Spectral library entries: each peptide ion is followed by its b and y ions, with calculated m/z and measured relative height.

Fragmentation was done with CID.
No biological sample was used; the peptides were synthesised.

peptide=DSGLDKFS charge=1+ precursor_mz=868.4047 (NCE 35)
260.088 [0.01] (b3),
373.172 [0.09] (b4),
381.213 [0.07] (y3),
488.199 [0.20] (b5),
496.240 [0.06] (y4),
609.324 [0.02] (y5),
616.294 [0.16] (b6),
666.346 [0.06] (y6),
753.378 [0.41] (y7),
763.362 [1.00] (b7)

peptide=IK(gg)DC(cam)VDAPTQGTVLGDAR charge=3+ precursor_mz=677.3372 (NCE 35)
246.156 [0.32] (y2),
315.682 [0.01] (y6^2+),
356.229 [0.05] (b2),
361.183 [0.08] (y3),
418.204 [0.59] (y4),
423.195 [0.02] (b6^2+),
458.713 [0.12] (b7^2+),
471.256 [0.03] (b3),
507.240 [0.04] (b8^2+),
509.270 [0.02] (y10^2+),
531.289 [0.76] (y5),
557.763 [1.00] (b9^2+),
593.315 [0.15] (y12^2+),
621.793 [0.39] (b10^2+),
630.357 [0.20] (y6),
631.287 [0.08] (b4),
650.304 [0.17] (b11^2+),
650.828 [0.12] (y13^2+),
700.362 [0.12] (y14^2+),
730.355 [0.15] (b5),
731.405 [0.18] (y7),
750.362 [0.43] (b13^2+),
780.378 [0.04] (y15^2+),
788.426 [0.50] (y8),
806.904 [0.66] (b14^2+),
835.414 [0.06] (b15^2+),
837.891 [0.04] (y16^2+),
845.382 [0.20] (b6),
892.928 [0.24] (b16^2+),
916.419 [0.88] (b7),
928.446 [0.04] (b17^2+),
958.960 [0.02] (y17^2+),
1017.532 [0.03] (y10),
1114.520 [0.09] (b9),
1242.578 [0.01] (b10)

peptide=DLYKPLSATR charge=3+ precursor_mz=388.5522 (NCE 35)
217.622 [0.02] (y4^2+),
229.118 [0.14] (b2),
276.167 [0.02] (y2),
347.204 [0.03] (y3),
365.710 [0.02] (b6^2+),
434.236 [0.05] (y4),
468.269 [1.00] (y8^2+),
644.373 [0.04] (y6)

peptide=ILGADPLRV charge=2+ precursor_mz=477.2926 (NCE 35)
227.175 [0.28] (b2),
284.197 [0.05] (b3),
355.234 [0.07] (b4),
364.208 [0.02] (y7^2+),
418.753 [0.12] (b8^2+),
420.751 [0.10] (y8^2+),
470.261 [0.09] (b5),
484.324 [0.20] (y4),
599.351 [0.17] (y5),
670.388 [0.04] (y6),
727.410 [1.00] (y7),
840.494 [0.05] (y8)

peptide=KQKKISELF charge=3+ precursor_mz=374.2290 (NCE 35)
166.086 [0.24] (y1),
368.716 [0.06] (y6^2+),
421.758 [0.04] (b7^2+),
478.300 [1.00] (b8^2+)

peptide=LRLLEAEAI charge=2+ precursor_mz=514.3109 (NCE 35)
203.139 [0.14] (y2),
270.192 [0.06] (b2),
332.182 [0.04] (y3),
348.724 [0.01] (b6^2+),
383.277 [0.22] (b3),
403.219 [0.09] (y4),
413.245 [0.15] (b7^2+),
448.764 [1.00] (b8^2+),
457.769 [0.08] (y8^2+),
496.361 [0.59] (b4),
532.261 [0.06] (y5),
625.403 [0.16] (b5),
645.345 [0.01] (y6),
696.440 [0.17] (b6),
758.429 [0.04] (y7),
825.483 [0.50] (b7),
896.520 [0.74] (b8),
914.531 [0.01] (y8)